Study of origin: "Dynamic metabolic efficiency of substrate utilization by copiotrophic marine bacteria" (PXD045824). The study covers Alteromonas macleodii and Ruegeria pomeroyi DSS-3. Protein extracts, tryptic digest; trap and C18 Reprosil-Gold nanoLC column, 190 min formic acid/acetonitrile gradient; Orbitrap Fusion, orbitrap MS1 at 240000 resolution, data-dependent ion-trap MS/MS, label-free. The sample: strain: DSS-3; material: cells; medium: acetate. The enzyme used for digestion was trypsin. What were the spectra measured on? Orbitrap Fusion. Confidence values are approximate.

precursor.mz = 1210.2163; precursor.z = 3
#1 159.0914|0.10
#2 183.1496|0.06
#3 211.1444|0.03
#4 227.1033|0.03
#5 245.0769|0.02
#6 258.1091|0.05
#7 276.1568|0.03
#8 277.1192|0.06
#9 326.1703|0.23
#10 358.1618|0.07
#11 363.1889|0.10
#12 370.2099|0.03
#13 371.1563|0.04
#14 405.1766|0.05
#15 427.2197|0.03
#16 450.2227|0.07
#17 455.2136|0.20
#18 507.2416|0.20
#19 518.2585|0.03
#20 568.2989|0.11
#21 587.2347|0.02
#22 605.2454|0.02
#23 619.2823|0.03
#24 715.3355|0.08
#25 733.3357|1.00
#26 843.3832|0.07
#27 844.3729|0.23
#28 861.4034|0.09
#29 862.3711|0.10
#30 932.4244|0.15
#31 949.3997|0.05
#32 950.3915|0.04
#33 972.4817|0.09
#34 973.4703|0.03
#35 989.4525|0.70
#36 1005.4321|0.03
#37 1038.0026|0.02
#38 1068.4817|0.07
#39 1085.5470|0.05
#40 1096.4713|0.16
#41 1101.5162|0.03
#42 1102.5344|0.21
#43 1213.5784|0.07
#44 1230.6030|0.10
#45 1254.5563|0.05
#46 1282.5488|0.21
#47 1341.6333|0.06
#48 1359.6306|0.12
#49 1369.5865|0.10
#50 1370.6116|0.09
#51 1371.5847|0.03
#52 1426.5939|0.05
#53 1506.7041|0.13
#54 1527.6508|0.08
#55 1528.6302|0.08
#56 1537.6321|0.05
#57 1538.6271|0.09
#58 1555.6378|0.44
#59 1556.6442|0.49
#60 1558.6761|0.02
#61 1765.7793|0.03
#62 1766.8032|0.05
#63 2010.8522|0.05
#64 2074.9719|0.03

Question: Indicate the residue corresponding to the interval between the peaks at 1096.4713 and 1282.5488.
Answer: The gap comes to 186.0775. The residue that fits is tryptophan (W), residue mass 186.0793.

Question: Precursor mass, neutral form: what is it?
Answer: 3627.627 Da, the result of (m/z minus 1.00728) times 3.

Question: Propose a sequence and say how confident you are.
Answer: {"EADRFDQSFWSGEPLDELFEQIGAQPEGSSEK": "99%"}

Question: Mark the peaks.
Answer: 159.0914 = immonium W | 183.1496 = internal-PL-CO | 211.1444 = internal-PL | 227.1033 = internal-EP | 245.0769 = internal-DE | 258.1091 = internal-EQ | 276.1568 = y_2 | 277.1192 = internal-FE | 326.1703 = internal-PLD | 358.1618 = y_7-H2O^2 | 363.1889 = y_3 | 370.2099 = internal-QIGA | 371.1563 = internal-SGEP | 405.1766 = internal-FEQ | 450.2227 = y_4 | 455.2136 = internal-EPLD | 507.2416 = y_5 | 518.2585 = internal-LFEQ | 568.2989 = internal-PLDEL | 587.2347 = internal-PEGSSE | 619.2823 = b_5 | 715.3355 = y_7-H2O | 733.3357 = y_7 | 843.3832 = y_8-H2O | 844.3729 = b_7-H2O | 861.4034 = y_8 | 862.3711 = b_7 | 932.4244 = y_9 | 949.3997 = b_8 | 989.4525 = y_10 | 1005.4321 = b_17^2 | 1096.4713 = b_9 | 1102.5344 = y_11 | 1213.5784 = y_12-NH3 | 1230.6030 = y_12 | 1254.5563 = a_10 | 1282.5488 = b_10 | 1341.6333 = y_13-H2O | 1359.6306 = y_13 | 1369.5865 = b_11 | 1426.5939 = b_12 | 1506.7041 = y_14 | 1527.6508 = a_13 | 1537.6321 = b_13-H2O | 1538.6271 = b_13-NH3 | 1555.6378 = b_13 | 1556.6442 = b_13 isotope | 1765.7793 = b_15

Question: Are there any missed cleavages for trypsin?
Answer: Cleavage did not occur after R4; the total is 1.